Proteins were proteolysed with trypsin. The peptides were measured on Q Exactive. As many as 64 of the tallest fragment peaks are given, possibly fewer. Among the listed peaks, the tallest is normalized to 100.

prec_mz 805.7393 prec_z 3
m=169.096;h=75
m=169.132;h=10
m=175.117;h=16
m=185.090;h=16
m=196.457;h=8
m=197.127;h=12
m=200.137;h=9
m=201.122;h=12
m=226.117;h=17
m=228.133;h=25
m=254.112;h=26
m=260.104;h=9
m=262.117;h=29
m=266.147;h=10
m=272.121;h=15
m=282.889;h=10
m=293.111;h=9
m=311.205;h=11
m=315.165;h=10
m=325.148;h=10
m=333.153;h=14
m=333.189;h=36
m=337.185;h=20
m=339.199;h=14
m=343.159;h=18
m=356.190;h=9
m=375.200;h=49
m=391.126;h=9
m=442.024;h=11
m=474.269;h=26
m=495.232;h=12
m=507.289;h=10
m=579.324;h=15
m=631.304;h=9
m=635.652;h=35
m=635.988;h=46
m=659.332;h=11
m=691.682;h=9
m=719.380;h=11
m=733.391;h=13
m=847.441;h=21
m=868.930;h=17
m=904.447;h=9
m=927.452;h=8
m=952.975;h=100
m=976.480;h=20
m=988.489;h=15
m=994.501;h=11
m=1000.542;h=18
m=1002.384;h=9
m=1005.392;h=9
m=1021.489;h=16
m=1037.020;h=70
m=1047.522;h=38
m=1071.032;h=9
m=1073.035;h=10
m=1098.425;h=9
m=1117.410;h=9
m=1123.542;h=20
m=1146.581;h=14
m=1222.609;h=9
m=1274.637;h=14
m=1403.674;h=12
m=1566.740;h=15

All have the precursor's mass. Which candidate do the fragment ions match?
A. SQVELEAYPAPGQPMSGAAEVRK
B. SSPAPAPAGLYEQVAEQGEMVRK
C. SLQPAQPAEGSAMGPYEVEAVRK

Answer B: SSPAPAPAGLYEQVAEQGEMVRK.

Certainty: 98%
Peak identities: 952.975 (y17++); 1037.020 (y19++); 1047.522 (y9+); 254.112 (b3-H2O+); 847.441 (y7+); 1123.542 (b12-H2O+); 976.480 (y8+); 337.185 (int(PAPA)); 343.159 (b4+); 226.117 (int(PAG)); 868.930 (y15++); 1566.740 (y13+); 988.489 (y18++); 272.121 (b3+); 1146.581 (y10+); 339.199 (int(PAGL)); 1274.637 (y11+); 1403.674 (y12+); 994.501 (b11-H2O+); 719.380 (y6+); 325.148 (b4-H2O+); 507.289 (int(PAPAGL)); 266.147 (int(PAP)); 315.165 (a4+); 904.447 (y16++); 631.304 (int(PAGLYE))